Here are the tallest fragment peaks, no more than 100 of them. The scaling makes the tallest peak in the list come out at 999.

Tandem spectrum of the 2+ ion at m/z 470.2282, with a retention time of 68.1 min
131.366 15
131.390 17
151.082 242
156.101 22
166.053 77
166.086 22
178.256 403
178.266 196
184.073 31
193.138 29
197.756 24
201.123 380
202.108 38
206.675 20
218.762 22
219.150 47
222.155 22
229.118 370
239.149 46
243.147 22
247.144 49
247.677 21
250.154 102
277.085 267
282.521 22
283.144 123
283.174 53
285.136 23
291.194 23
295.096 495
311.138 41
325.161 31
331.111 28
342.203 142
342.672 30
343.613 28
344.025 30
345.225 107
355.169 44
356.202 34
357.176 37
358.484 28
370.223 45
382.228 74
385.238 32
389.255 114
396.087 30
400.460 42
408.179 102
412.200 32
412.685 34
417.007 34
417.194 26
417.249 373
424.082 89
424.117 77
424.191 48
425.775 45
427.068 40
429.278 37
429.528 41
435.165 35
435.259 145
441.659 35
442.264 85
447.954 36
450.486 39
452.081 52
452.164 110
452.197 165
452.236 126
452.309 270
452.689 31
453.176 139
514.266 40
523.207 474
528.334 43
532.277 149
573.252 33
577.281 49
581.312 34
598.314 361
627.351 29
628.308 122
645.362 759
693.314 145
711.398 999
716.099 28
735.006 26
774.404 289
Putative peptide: FVGLDIEM(+15.99)
Est. probability: 0.99
Elemental formula: C42H66N8O14S | Error: -0.1 ppm | Cleavages seen: 5 of 7 | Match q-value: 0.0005 | Source protein: Aspartate--tRNA ligase, cytoplasmic (DARS1, P14868) | Location: 286-293 | Organism: Homo sapiens | Measured neutral mass: 938.442 Da | Stretches of unproven order: F1-V2, G3-L4
Marked peaks: 645.362 b6; 295.096 y2; 523.207 y4; 417.249 b4; 774.404 b7; 277.085 y2-H2O; 532.277 b5; 693.314 y6; 342.203 internal LDI; 389.255 a4; 408.179 y3; 166.053 y1; 247.144 b2; 219.150 a2; 514.266 b5-H2O; 627.351 b6-H2O

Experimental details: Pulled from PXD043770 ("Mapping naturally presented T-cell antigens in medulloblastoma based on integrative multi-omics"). This sample is of Homo sapiens origin. Sample details: material: brain tumor tissue; clinical group: medulloblastoma; extract: HLA class I immunoprecipitation (W6/32). Enzyme: none (no digestion step). Which instrument and fragmentation? Orbitrap Fusion Lumos and CID.